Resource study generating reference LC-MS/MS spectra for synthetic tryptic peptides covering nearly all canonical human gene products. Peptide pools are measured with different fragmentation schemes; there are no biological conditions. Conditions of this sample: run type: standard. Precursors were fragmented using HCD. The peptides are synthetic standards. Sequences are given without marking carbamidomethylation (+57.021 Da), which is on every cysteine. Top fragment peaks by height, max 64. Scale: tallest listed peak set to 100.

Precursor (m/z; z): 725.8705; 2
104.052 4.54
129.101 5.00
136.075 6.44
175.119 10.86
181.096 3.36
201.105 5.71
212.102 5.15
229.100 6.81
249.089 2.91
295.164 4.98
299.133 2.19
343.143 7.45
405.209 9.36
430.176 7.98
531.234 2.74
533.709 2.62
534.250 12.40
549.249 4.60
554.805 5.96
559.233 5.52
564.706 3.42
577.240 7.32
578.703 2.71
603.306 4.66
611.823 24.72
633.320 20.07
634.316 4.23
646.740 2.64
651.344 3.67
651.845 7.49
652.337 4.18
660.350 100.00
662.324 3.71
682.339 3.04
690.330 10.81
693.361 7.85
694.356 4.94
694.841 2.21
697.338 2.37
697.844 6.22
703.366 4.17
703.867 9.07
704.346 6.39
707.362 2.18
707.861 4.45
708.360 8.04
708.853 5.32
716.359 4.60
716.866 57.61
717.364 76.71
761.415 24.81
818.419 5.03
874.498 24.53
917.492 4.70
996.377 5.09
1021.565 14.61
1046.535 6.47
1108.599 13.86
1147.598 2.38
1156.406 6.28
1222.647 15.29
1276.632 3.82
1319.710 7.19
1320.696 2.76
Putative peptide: MPNSFLKVETER (0.99)
PTMs: none
Molecular formula: C63H103N17O20S
Explained intensity: 80%
Bonds covered: 11 of 11
Measured neutral mass: 1449.726 Da
Order not shown by the fragments: none
Matched peaks:
175.119 y1
405.209 y3
534.250 y4
633.320 y5
761.415 y6
874.498 y7
1021.565 y8
1108.599 y9
554.805 y9++
1222.647 y10
611.823 y10++
1319.710 y11
660.350 y11++
229.100 b2
343.143 b3
430.176 b4
577.240 b5
690.330 b6
818.419 b7
917.492 b8
1046.535 b9
1147.598 b10
1276.632 b11
603.306 y10-NH3++
651.344 y11-H2O++
651.845 y11-NH3++
559.233 b5-H2O
201.105 a2
549.249 a5
716.866 parent-H2O++
717.364 parent-NH3++
212.102 int PN
299.133 int PNS
104.052 Imm-M